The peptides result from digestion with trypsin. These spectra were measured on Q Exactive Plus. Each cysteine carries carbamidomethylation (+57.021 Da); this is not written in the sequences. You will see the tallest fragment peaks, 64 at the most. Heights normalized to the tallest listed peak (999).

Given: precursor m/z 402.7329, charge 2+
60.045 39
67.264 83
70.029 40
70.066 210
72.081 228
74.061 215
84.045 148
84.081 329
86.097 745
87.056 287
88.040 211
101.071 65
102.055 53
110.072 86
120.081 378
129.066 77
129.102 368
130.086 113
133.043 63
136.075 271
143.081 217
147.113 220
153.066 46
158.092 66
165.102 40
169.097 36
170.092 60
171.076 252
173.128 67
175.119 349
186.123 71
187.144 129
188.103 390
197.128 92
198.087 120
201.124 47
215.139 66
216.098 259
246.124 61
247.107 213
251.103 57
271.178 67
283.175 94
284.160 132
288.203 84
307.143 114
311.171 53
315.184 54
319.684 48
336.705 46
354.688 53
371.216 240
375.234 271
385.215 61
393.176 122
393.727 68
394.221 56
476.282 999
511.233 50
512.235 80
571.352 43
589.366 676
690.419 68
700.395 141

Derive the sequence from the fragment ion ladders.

With a charge of 2+, the precursor at m/z 402.7329 amounts to 803.451 Da as a neutral molecule.

y series, reading in from the C-terminus, initial value water plus a proton (19.018):
y1 175.119: +156.101 = R
y2 288.203: +113.084 = L/I
y3 375.234: +87.031 = S
y4 476.282: +101.048 = T
y5 589.366: +113.084 = L/I
y6 690.419: +101.053 = T
Last y -> MH+ (whole peptide): 114.04 = N

NTLTSIR, calculated mass 803.450 Da, is the peptide that was matched. Caveat: nothing in these steps tells L from I.

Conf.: firm
Fragment annotation: S immonium (60.045), T immonium (74.061), L/I immonium (86.097), a1 (87.056), y1-NH3 (158.092), SI-CO internal (173.128), y1 (175.119), TL-CO internal (187.144), a2 (188.103), TL-H2O internal (197.128), b2-H2O (198.087), SI internal (201.124), TL internal (215.139), b2 (216.098), y2-NH3 (271.178), y2 (288.203), b3-H2O (311.171), y6-H2O 2+ (336.705), y3 (375.234), parent-H2O 2+ (393.727), parent-NH3 2+ (394.221), y4 (476.282), y5-H2O (571.352), y5 (589.366), y6 (690.419)